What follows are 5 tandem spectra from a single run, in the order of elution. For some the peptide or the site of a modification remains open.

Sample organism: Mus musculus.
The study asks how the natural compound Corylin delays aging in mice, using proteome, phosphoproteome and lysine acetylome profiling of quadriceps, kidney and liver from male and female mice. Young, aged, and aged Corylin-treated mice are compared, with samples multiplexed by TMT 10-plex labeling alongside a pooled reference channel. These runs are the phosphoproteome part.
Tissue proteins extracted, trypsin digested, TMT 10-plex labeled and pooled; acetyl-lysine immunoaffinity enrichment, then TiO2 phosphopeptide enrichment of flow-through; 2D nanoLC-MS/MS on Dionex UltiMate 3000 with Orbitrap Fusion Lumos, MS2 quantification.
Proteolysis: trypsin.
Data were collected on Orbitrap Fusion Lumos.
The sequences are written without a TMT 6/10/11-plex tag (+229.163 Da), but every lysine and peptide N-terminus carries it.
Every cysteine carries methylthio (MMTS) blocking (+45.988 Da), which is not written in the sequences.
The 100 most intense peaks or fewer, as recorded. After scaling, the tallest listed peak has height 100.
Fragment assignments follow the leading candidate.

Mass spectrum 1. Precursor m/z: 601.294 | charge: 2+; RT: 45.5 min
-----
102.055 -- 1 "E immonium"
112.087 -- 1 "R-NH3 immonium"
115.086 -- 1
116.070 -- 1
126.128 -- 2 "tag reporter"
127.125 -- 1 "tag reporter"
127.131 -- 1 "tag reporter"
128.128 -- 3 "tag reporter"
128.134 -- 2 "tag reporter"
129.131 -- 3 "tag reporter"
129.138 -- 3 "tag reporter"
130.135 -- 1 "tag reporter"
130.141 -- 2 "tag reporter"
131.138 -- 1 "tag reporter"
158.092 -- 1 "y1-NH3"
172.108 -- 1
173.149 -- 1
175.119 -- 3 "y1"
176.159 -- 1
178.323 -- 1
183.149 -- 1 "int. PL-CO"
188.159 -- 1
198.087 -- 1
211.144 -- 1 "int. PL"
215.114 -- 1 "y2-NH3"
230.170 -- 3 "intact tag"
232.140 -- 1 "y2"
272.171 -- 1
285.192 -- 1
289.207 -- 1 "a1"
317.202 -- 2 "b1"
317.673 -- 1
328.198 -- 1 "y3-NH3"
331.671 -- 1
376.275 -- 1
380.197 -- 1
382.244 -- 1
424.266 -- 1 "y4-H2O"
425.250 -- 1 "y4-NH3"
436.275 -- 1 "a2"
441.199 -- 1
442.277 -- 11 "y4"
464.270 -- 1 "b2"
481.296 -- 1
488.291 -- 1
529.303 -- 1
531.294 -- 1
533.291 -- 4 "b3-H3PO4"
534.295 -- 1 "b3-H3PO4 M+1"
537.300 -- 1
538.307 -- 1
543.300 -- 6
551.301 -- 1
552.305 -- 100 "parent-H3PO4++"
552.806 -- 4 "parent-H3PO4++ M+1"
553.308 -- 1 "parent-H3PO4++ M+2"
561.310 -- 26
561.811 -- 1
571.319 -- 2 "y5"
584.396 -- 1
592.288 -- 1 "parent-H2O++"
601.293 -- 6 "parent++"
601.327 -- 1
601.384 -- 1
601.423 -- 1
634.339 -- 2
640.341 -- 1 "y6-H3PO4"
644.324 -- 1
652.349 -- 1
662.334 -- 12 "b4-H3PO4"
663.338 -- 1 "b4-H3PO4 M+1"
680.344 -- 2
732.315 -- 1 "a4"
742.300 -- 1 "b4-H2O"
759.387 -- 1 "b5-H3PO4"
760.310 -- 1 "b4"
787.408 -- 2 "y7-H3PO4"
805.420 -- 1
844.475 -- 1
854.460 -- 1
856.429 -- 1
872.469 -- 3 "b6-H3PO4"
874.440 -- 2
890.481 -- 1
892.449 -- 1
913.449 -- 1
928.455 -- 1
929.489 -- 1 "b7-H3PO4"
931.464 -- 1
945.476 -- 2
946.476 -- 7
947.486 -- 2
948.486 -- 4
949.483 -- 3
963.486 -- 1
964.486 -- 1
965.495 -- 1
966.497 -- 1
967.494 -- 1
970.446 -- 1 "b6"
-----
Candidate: SFS(ph)EPLGR
Assignment confidence: 0.99
Alternatives: none in contention
PTMs: phosphorylation on S3
Intensity explained: 70%
Bonds covered: 6 of 7
Protein: Myeloid leukemia factor 1 (Mlf1, Q9QWV4)
Residues whose order the peaks leave open: P5-L6

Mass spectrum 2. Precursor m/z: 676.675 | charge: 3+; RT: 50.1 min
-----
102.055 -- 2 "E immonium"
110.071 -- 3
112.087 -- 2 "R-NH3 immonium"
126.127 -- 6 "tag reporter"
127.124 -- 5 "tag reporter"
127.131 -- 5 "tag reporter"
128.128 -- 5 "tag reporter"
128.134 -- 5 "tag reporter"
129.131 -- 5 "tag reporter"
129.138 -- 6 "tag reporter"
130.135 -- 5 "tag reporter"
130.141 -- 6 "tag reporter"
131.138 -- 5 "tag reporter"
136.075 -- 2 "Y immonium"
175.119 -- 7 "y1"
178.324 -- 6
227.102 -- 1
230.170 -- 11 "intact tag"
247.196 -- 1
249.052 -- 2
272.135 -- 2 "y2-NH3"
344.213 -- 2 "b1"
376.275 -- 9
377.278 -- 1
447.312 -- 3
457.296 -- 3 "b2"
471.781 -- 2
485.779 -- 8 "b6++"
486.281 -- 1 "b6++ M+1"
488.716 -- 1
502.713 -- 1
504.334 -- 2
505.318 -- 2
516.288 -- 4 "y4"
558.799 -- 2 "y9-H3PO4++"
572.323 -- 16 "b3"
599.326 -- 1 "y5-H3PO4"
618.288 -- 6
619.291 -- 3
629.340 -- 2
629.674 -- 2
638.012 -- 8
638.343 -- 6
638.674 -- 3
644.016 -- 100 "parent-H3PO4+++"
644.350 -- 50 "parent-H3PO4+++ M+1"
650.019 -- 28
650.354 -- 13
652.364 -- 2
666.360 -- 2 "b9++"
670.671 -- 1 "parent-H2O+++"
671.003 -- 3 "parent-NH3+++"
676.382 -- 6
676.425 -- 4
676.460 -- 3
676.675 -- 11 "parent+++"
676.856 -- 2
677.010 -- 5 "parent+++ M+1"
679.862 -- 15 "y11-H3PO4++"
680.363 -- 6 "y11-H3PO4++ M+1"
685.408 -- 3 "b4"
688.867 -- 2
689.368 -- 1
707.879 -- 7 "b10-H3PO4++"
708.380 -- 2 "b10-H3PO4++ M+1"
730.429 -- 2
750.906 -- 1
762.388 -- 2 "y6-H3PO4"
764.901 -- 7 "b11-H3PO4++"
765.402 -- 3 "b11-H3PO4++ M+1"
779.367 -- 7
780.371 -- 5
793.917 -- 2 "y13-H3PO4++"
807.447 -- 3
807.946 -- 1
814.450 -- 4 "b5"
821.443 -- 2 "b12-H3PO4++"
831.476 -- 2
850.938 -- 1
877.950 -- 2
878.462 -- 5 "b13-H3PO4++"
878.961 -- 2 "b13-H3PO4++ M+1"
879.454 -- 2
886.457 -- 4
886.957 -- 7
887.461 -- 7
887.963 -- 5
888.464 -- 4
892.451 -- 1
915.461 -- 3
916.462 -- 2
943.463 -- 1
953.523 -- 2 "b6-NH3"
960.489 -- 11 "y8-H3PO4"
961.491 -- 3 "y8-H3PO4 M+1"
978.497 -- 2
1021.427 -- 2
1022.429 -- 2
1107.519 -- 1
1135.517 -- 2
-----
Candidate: NLDIERPTYT(ph)NLNR
Assignment confidence: 0.98
Alternatives: none in contention
PTMs: phosphorylation on T10
Intensity explained: 65%
Bonds covered: 9 of 13
Residues whose order the peaks leave open: P7-Y9, N11-N13

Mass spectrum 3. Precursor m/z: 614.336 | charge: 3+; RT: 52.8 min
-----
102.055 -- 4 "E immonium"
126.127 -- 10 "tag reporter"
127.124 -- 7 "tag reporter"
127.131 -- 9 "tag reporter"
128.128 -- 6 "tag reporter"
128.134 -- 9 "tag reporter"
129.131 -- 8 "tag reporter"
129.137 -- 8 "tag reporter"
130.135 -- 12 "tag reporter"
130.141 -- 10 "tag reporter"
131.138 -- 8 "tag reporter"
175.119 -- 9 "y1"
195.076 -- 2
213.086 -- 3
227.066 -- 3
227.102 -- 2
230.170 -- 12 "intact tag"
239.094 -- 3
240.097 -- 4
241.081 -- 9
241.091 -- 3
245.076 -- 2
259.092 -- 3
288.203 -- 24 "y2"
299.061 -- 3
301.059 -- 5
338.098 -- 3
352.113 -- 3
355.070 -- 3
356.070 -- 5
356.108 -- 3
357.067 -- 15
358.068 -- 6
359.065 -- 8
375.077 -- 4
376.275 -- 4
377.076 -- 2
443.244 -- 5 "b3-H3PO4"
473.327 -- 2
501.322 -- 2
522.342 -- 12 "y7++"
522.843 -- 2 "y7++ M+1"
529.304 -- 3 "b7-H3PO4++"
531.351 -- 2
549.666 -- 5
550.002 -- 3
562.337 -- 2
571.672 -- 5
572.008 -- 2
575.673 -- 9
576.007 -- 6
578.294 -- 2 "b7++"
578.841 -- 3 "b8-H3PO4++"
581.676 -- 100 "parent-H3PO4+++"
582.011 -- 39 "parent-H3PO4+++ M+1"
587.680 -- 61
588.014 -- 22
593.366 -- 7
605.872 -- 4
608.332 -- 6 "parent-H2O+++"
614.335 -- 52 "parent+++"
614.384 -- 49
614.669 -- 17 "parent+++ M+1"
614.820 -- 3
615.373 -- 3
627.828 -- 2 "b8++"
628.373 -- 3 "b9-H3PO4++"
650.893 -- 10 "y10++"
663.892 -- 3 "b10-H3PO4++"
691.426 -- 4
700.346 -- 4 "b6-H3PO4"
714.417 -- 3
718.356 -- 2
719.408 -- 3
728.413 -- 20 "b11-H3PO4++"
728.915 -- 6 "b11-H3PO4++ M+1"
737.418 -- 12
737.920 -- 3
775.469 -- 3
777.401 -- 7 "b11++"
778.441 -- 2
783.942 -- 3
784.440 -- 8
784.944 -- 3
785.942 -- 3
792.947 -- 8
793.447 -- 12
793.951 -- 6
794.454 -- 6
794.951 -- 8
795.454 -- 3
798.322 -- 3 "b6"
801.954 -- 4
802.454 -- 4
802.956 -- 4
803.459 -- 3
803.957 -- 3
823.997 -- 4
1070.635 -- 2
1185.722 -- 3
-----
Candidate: GSS(ph)AADKVVAEIR
Assignment confidence: 0.55
Alternatives: GS(ph)SAADKVVAEIR - 0.40
Too few site-determining ions to place the modification firmly.
Protein: Peroxisomal multifunctional enzyme type 2 (Hsd17b4, P51660)

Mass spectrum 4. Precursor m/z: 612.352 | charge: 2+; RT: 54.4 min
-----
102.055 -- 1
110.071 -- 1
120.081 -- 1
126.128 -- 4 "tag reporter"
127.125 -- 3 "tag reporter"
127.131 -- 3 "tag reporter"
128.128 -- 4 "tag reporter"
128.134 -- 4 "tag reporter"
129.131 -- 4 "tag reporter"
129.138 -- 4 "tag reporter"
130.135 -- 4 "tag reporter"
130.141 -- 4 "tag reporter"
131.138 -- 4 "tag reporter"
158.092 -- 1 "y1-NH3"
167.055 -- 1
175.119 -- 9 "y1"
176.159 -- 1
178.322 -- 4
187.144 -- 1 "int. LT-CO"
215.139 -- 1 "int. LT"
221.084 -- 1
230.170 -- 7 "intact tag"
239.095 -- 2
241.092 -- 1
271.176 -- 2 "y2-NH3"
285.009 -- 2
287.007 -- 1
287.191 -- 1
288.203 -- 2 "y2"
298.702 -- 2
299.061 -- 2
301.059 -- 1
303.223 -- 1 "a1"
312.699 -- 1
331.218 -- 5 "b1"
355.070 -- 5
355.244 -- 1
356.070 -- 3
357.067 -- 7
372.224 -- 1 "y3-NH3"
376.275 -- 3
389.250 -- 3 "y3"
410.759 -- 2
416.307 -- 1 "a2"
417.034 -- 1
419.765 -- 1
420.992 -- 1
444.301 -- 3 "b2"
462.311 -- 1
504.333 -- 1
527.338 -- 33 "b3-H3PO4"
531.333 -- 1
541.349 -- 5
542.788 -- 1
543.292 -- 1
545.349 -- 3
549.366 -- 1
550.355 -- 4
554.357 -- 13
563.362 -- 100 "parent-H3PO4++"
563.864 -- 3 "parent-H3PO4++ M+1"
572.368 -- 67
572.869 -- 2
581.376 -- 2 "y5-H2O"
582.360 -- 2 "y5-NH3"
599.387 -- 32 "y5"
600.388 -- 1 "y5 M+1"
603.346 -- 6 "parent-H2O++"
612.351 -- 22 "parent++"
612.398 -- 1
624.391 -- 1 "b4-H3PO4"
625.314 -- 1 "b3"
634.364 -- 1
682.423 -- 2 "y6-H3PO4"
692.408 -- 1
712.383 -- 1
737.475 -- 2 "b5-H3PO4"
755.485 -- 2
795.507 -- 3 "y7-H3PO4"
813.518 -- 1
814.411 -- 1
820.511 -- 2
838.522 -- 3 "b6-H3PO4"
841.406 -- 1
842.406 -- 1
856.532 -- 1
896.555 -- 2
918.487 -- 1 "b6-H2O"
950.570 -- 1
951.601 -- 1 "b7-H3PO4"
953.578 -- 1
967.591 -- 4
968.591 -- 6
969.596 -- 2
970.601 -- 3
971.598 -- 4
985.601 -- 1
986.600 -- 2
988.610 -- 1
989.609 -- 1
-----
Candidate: TLT(ph)PLTLR
Assignment confidence: 0.99
Alternatives: none in contention
PTMs: phosphorylation on T3
Intensity explained: 60%
Bonds covered: 6 of 7
Protein: Ankyrin-1 (Ank1, Q02357)
Residues whose order the peaks leave open: P4-L5

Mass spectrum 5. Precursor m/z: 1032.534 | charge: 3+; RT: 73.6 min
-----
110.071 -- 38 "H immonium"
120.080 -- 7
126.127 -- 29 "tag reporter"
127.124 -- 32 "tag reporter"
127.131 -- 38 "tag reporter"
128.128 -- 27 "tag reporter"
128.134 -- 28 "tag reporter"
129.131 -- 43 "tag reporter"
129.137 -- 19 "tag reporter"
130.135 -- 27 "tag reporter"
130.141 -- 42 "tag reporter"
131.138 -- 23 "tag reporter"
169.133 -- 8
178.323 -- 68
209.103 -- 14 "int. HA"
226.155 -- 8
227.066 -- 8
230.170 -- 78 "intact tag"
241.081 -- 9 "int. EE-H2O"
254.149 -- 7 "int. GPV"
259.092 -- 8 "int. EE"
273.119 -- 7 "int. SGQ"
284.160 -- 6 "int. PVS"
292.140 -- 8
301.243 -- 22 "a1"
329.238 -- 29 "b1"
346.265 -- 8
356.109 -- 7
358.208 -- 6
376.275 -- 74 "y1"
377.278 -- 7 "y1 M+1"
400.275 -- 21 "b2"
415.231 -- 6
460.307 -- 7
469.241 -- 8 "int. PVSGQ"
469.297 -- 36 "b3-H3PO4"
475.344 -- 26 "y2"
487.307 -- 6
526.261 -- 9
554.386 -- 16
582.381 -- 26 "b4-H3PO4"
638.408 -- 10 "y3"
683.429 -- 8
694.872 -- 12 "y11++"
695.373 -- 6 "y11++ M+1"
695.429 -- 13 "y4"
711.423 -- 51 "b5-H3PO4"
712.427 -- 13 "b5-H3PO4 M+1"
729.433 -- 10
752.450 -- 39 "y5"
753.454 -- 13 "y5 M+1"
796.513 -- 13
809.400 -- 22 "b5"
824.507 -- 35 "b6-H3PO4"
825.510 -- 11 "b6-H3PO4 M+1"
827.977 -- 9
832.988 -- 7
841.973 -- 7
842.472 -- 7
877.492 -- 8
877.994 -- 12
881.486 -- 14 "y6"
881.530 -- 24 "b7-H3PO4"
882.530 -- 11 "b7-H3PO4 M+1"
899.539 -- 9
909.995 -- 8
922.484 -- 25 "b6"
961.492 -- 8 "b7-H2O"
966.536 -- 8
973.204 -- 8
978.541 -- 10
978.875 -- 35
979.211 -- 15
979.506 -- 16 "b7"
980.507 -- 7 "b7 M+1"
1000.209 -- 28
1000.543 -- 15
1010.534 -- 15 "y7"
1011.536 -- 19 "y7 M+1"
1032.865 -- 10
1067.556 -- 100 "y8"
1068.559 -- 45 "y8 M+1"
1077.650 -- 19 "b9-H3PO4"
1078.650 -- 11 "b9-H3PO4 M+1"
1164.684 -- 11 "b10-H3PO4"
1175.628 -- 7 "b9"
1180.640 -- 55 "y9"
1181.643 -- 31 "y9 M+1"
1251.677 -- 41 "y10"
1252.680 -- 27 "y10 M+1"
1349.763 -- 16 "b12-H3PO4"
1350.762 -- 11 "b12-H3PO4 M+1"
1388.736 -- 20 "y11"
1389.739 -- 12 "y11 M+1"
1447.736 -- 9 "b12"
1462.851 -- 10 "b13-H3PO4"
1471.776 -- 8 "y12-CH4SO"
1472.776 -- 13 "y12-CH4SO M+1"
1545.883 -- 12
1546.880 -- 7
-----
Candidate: VAS(ph)IEIGPVSGQIM(ox)HAIGEEGGYVK
Assignment confidence: 0.99
Alternatives: none in contention
PTMs: phosphorylation on S3 and oxidation on M14
Intensity explained: 79%
Bonds covered: 18 of 24
Protein: Titin (Ttn, A2ASS6)
Residues whose order the peaks leave open: S3-E5, P8-V9, S10-Q12, I13-M14